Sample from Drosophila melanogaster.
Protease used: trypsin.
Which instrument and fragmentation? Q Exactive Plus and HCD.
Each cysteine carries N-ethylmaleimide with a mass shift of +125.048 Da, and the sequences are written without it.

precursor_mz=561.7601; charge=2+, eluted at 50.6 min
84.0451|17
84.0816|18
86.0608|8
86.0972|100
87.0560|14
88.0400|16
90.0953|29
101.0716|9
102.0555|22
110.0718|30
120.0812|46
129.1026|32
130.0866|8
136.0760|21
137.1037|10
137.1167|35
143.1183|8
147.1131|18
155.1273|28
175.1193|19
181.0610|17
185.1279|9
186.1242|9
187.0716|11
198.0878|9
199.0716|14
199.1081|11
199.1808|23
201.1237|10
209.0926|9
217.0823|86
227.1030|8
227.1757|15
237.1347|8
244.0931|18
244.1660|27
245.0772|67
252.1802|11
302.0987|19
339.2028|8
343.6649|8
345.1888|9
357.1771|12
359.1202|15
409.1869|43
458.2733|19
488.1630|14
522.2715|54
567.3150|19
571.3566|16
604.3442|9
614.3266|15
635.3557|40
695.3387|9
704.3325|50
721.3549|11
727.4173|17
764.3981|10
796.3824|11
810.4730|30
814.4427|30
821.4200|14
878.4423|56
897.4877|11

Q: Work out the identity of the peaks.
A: 175.1193 y1 | 409.1869 y3 | 522.2715 y4 | 635.3557 y5 | 764.3981 y6 | 821.4200 y7 | 878.4423 y8 | 245.0772 b2 | 302.0987 b3 | 359.1202 b4 | 488.1630 b5 | 345.1888 y3-64 | 458.2733 y4-64 | 571.3566 y5-64 | 814.4427 y8-64 | 88.0400 a1 | 217.0823 a2 | 244.0931 internal Q[Deamidated]GG | 357.1771 internal GGEI | 84.0451 imm. E-18 | 86.0972 imm. L/I | 102.0555 imm. E

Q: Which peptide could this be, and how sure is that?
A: {"DQ[Deamidated]GGEILSM[Oxidation]R": "secure"}

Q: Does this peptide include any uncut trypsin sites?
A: None present.